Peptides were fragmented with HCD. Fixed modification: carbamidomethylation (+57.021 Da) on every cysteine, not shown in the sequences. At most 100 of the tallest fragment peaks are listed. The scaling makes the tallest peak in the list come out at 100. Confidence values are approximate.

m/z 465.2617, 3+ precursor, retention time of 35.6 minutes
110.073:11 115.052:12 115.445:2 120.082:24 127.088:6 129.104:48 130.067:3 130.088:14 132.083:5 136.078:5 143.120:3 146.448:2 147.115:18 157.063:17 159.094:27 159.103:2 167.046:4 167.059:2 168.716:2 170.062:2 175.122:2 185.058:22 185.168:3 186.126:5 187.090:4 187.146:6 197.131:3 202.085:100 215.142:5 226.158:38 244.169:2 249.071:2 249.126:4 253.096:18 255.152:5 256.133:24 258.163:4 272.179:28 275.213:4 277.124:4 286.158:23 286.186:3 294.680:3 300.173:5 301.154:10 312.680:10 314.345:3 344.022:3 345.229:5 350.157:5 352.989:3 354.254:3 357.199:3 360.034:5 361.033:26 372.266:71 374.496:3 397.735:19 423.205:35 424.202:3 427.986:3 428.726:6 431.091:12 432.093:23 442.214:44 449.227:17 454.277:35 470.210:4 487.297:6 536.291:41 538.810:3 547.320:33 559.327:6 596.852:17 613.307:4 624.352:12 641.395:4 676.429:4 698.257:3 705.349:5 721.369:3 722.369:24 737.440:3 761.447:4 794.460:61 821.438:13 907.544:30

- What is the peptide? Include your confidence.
  1. SNVWIGLHDPKK: almost certain

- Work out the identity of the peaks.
  202.09 = b2+, 372.27 = y3+, 794.46 = y7+, 129.10 = y1-H2O+, 226.16 = int(PK), 423.21 = int(GLHD), 454.28 = y8++, 547.32 = y9++, 907.54 = y8+, 272.18 = int(WI-CO), 159.09 = imm. W, 286.16 = int(VW), 185.06 = b2-NH3+, 397.74 = y7++, 147.12 = y1+, 253.10 = int(HD), 596.85 = y10++, 130.09 = y1-NH3+, 624.35 = y5+, 110.07 = imm. H, 301.15 = b3+, 312.68 = y5++, 487.30 = y4+, 300.17 = int(WI), 470.21 = b4-NH3+, 258.16 = int(VW-CO), 275.21 = y2+, 737.44 = y6+, 354.25 = y3-H2O+, 538.81 = y9-NH3++, 357.20 = int(WIG)

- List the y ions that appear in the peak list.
  y1, y2, y3, y4, y5, y6, y7, y8, y9 and y10.

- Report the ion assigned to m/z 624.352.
  What appears at m/z 624.352 is y5+, namely the last 5 residues (HDPKK), charge 1+.

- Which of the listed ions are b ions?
  b2 and b3.